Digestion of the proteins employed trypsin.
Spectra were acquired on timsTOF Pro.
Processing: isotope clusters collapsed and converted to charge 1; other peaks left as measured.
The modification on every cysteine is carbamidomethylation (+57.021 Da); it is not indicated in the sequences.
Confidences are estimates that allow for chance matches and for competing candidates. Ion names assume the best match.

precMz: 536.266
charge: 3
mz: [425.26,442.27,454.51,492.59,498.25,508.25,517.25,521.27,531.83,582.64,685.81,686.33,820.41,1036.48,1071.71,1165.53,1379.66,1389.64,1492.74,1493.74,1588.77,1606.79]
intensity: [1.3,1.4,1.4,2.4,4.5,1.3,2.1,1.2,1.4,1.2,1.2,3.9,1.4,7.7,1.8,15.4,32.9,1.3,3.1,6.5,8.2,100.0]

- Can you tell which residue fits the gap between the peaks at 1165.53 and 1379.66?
  The spacing of 214.13 matches lysine (K) with hydroxyisobutyrylation, whose residue mass is 214.13.

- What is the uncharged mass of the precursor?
  The m/z less the proton mass (1.00728), all multiplied by 3, is 1605.776 Da.

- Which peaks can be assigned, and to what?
  425.26: y3 +HLR
820.41: y6 +EEH
1036.48: y8 +DT
1165.53: y9 +E
1379.66: y10 +K(hib)
1492.74: y11 +I
498.25: y11+++
442.27: b4
686.33: b6 +ED
1606.79: precursor
517.25: internal EHHL

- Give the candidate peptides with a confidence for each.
  1) GGIK(hib)EDTEEHHLR	highly likely, 90%